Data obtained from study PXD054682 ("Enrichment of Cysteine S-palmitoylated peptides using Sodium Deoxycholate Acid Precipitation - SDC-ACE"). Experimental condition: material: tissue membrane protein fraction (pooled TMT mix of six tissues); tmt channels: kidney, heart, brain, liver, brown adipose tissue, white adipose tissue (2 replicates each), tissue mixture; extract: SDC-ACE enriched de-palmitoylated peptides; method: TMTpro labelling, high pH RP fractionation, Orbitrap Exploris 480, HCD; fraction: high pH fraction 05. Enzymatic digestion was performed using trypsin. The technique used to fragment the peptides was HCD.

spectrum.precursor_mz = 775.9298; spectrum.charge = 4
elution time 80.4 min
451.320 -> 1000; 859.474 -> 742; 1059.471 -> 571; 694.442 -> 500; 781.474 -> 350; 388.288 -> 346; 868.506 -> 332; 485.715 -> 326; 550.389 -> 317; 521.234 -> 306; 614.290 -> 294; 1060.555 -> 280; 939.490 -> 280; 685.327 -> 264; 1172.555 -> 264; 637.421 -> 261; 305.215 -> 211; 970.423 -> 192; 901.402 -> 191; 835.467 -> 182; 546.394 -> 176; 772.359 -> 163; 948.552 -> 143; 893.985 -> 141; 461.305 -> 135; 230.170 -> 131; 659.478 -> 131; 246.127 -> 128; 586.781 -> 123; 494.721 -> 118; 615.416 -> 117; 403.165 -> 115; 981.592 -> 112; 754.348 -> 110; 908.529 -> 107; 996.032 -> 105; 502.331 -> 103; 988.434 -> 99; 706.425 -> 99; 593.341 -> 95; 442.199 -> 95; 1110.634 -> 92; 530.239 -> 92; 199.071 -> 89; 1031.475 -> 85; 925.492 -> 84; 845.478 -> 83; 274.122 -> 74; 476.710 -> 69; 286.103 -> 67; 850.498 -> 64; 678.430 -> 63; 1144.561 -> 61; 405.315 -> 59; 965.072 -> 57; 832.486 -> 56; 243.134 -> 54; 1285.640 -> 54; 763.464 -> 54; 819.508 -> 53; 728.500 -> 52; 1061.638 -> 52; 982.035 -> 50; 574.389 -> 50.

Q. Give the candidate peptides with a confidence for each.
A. RDVAGDASESALLK(tmtpro)C(cam)IELSSGSVK(tmtpro)
How sure: confident

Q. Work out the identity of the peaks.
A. 451.320: y1, 859.474: b14 2+, 1059.471: b11, 694.442: y4, 781.474: y5, 868.506: y6, 485.715: b10-H2O 2+, 550.389: y2, 521.234: b11-H2O 2+, 614.290: b6, 1060.555: b17 2+, 939.490: b15 2+, 685.327: b7, 1172.555: b12, 637.421: y3, 305.215: tag ion, 970.423: b10-H2O, 901.402: b9, 835.467: int. K(tmtpro)C(cam)IE, 546.394: int. LK(tmtpro), 772.359: b8, 659.478: int. LLK(tmtpro), 246.127: int. C(cam)I-CO, 586.781: b12 2+, 494.721: b10 2+, 403.165: int. C(cam)IE, 981.592: y7, 754.348: b8-H2O, 908.529: y11 2+, 996.032: b16 2+, 988.434: b10, 706.425: int. LK(tmtpro)C(cam), 593.341: int. K(tmtpro)C(cam), 442.199: b9-H2O 2+, 1110.634: y8, 530.239: b11 2+, 1031.475: a11, 274.122: int. C(cam)I, 850.498: y6-H2O, 1144.561: a12, 965.072: y12 2+, 243.134: int. IE, 1285.640: b13, 763.464: y5-H2O, 819.508: int. LLK(tmtpro)C(cam)

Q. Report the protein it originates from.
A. Sodium/potassium-transporting ATPase subunit alpha-3 (Atp1a3, Q6PIC6, Mus musculus), residues 435 to 458.